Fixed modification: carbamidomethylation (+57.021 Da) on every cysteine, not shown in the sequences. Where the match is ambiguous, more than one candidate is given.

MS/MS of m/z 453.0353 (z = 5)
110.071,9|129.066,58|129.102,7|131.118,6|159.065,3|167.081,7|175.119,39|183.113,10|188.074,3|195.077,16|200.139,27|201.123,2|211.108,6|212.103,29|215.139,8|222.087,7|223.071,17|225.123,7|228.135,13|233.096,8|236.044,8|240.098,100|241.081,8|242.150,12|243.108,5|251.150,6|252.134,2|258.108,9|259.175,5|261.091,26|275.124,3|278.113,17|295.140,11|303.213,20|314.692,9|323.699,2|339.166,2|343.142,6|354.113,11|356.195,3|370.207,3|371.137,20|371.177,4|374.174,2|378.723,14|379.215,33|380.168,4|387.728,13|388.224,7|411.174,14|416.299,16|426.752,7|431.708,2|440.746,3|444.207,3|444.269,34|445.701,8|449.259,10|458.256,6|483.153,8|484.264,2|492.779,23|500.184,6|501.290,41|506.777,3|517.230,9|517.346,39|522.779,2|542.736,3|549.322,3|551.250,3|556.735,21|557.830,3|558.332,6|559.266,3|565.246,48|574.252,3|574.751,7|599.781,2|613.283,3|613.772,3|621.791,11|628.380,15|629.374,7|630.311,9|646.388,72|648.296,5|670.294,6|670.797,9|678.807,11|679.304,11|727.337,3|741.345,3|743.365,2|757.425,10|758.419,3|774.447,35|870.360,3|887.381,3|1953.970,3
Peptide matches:
* EQMELHHQNLNLQETLKR (0.99)
Modifications: none | Calculated monoisotopic mass: 2260.1382 Da | Share of listed intensity explained: 65% | Backbone bonds with an ion: 11 of 17 | Taxon: Homo sapiens | Measured neutral mass: 2260.140 Da | Order taken from the database: E1-Q2, M3-Q8
Ions assigned: y1 at 175.119, y2 at 303.213, y3 at 416.299, y4 at 517.346, y4++ at 259.175, y5 at 646.388, y5++ at 323.699, y6 at 774.447, y6++ at 387.728, y7++ at 444.269, y8++ at 501.290, y9++ at 557.830, b2 at 258.108, b8++ at 517.230, b9++ at 574.252, y3-NH3++ at 200.139, y5-H2O at 628.380, y5-H2O++ at 314.692, y6-NH3 at 757.425, y6-H2O++ at 378.723, y6-NH3++ at 379.215, y8-NH3++ at 492.779, y9-NH3++ at 549.322, b2-H2O at 240.098, b2-NH3 at 241.081, b3-H2O at 371.137, b4-H2O at 500.184, b7-H2O at 887.381, b9-H2O++ at 565.246, b10-H2O++ at 621.791, b11-H2O++ at 678.807, b11-NH3++ at 679.304, internal TL at 215.139, internal NL at 228.135, internal ME-CO at 233.096, internal LQ at 242.150, internal QN at 243.108, internal LH at 251.150, internal ME at 261.091, internal HH at 275.124, internal QNL at 356.195, internal MEL at 374.174, internal HQN at 380.168, immonium H at 110.071

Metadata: Species: Homo sapiens. Digestion protease: trypsin. The fragments were produced by HCD.